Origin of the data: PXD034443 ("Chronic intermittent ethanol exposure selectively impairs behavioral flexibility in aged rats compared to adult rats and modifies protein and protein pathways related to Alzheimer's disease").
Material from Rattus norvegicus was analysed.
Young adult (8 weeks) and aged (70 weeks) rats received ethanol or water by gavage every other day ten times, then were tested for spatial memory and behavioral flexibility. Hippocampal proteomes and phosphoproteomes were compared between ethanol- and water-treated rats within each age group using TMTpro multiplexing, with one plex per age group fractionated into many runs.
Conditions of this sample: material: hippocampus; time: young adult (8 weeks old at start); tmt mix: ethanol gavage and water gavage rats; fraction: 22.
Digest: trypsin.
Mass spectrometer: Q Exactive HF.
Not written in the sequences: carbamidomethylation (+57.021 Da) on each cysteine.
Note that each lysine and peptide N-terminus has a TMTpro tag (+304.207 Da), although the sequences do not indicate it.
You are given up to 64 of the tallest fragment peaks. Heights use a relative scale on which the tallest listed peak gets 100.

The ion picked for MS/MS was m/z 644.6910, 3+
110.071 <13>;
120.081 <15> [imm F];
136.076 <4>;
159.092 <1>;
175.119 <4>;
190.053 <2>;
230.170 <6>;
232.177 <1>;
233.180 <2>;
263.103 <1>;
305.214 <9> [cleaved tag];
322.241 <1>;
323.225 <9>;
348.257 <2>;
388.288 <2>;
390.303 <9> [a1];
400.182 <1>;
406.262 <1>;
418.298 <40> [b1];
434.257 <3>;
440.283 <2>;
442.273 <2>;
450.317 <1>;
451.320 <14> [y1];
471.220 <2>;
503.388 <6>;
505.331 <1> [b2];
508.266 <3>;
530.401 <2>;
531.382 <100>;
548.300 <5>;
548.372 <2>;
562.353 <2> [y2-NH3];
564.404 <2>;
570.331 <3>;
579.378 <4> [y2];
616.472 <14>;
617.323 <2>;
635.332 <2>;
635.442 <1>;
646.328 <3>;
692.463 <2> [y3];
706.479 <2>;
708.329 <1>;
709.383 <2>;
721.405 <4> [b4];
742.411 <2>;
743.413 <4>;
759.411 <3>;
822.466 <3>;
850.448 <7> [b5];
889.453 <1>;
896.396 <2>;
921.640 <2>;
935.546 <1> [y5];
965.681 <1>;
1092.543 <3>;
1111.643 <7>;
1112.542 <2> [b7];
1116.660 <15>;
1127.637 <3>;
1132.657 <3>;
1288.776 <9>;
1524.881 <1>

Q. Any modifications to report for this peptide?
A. No, none.

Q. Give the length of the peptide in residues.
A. Number of residues: 11.

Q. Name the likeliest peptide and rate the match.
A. LSSEEFDQLQK 99%

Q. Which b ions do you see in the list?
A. b1, b2, b4, b5 and b7.

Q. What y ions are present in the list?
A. y1, y2, y3 and y5.

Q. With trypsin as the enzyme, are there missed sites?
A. It has none.

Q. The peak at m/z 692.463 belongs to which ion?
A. The m/z 692.463 peak is y3, meaning the last 3 residues (LQK), charge 1+.